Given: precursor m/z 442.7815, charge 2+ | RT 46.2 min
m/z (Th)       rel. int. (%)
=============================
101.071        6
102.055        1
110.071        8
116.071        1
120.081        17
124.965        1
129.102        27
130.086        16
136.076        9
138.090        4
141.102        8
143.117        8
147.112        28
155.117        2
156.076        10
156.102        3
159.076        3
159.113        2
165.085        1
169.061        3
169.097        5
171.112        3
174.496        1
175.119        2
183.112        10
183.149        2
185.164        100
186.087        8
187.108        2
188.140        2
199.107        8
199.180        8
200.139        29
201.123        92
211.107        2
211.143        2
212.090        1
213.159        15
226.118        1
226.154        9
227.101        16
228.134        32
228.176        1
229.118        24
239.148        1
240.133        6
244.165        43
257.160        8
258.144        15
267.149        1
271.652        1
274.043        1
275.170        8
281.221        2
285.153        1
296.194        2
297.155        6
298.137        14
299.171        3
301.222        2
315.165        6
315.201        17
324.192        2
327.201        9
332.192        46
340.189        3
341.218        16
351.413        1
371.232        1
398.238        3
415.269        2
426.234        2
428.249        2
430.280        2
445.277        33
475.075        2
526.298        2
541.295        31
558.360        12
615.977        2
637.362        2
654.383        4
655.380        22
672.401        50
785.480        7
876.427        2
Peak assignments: y1 +K = 147.11; y2 +Q = 275.17; y3 +G = 332.19; y4 +L = 445.28; y5 +L = 558.36; y6 +N = 672.40; y7 +I = 785.48; b2 +VI = 213.16; b3 +N = 327.20; y1-H2O = 129.10; y1-NH3 = 130.09; y2-H2O = 257.16; y2-NH3 = 258.14; y3-NH3 = 315.17; y4-NH3 = 428.25; y6-NH3 = 655.38; a2 = 185.16; internal LGQ = 299.17; internal INL = 341.22; internal NLLG = 398.24; immonium Q = 101.07
Best candidate: VINLLGQK (prob. 0.99)
PTMs: none
Matched intensity: 47%
Cleavages seen: 7 of 7
Neutral mass: 883.548 Da

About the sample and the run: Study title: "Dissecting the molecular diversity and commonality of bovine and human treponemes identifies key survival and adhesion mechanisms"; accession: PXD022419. Protein digestion was performed with trypsin. These spectra were measured on Q Exactive.